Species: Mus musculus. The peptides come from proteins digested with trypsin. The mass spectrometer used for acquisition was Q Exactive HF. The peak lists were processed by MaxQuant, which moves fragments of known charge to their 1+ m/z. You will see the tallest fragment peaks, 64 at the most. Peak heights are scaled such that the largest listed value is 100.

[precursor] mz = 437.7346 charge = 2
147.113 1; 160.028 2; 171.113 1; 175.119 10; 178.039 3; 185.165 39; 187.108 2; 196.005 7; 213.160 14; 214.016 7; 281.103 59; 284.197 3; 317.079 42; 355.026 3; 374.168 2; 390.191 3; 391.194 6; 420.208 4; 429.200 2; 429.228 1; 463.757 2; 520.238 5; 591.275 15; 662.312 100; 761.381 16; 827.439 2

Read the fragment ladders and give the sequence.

Charge 2+ and m/z 437.7346 put the neutral mass of the precursor at 873.455 Da.

y series from the C-terminal end, starting value H2O + H+ (19.018):
y1 175.119: +156.101 = R
y3 391.194: +216.075 = a mass that would fit D + T, or E + S
y4 520.238: +129.044 = E
y5 591.275: +71.037 = A
y6 662.312: +71.037 = A
y7 761.381: +99.069 = V
From the end of the y ladder to the whole peptide (MH+): 113.08 = L/I

The b ladder begins at 1.007 (a proton) and is read from the N-terminus:
b2 213.160: +212.153 = a mass that would fit L/I + V
b3 284.197: +71.037 = A

From these steps alone: LVAAE{216.075}R. I and L are not distinguished.

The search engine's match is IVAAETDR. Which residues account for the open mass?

TD weighs 216.075, for the gap of 216.075.
Calculated mass 873.456 Da; observed 873.455 Da.

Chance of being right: 99%
Explained peaks: 171.113 = int(VA); 175.119 = y1; 185.165 = a2; 213.160 = b2; 284.197 = b3; 374.168 = y3-NH3; 391.194 = y3; 520.238 = y4; 591.275 = y5; 662.312 = y6; 761.381 = y7